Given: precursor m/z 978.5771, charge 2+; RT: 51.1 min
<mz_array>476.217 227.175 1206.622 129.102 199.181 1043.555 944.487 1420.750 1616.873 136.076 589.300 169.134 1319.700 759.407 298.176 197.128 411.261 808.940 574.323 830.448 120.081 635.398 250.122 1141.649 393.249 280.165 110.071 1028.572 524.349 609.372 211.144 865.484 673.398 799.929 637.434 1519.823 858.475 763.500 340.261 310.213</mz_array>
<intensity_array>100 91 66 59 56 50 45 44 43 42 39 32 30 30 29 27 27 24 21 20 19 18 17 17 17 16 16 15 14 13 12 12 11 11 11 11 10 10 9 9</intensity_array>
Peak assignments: 250.12 = y2, 476.22 = y4, 589.30 = y5, 759.41 = y7, 830.45 = y8, 944.49 = y9, 1043.56 = y10, 1206.62 = y11, 1319.70 = y12, 1420.75 = y13, 1519.82 = y14, 1616.87 = y15, 808.94 = y15++, 865.48 = y16++, 227.18 = b2, 340.26 = b3, 637.43 = b6, 129.10 = y1-H2O, 799.93 = y15-H2O++, 199.18 = a2, 169.13 = PV-CO internal, 197.13 = PV internal, 211.14 = LP internal, 280.17 = PVT-H2O internal, 298.18 = PVT internal, 310.21 = LPV internal, 411.26 = LPVT internal, 574.32 = PVTLY internal, 136.08 = imm Y
Candidate: LILPVTLYVNAGILPECK
Est. probability: 0.90
Modifications: none | Molecular formula: C92H154N20O24S | Calculated mass: 1955.1166 Da | Error: +11.8 ppm | Matched intensity: 86% | Cleavages seen: 13 of 17 | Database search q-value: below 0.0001 | Species: Akkermansia muciniphila | Precursor neutral mass: 1955.140 Da | Residues the ladder does not order: G12-I13, P15-E16, C17-K18

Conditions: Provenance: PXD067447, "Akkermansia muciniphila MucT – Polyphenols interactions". Taxon: Akkermansia muciniphila ATCC BAA-835. Protease: trypsin. Spectra were recorded on Orbitrap Exploris 480 using HCD fragmentation.